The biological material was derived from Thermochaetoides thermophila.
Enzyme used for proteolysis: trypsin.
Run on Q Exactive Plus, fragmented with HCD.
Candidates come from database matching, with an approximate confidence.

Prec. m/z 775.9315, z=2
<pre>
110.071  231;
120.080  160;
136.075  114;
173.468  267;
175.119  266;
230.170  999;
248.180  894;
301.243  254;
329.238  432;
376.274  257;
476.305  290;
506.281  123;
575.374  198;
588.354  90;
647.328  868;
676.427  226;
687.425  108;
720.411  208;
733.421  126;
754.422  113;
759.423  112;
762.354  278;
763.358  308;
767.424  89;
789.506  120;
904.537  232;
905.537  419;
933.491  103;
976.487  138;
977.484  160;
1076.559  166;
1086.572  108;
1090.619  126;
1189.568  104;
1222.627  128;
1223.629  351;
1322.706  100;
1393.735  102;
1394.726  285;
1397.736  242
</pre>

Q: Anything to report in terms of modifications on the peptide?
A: Yes, the peptide carries a TMT 6/10/11-plex tag on the N-terminus and deamidation on N6.

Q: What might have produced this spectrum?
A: [+229.1629]-VFVTIN[+0.9840]GQMVGR
Probability correct: 0.99

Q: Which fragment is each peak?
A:
  120.08 F immonium
  175.12 y1
  230.17 cleaved tag
  301.24 a1
  329.24 b1
  476.31 b2
  575.37 b3
  647.33 y6
  676.43 b4
  762.35 y7
  767.42 precursor-NH3²⁺
  789.51 b5
  904.54 b6
  976.49 y9
  977.48 y9+i
  1222.63 y11

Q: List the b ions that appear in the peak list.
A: b1, b2, b3, b4, b5 and b6.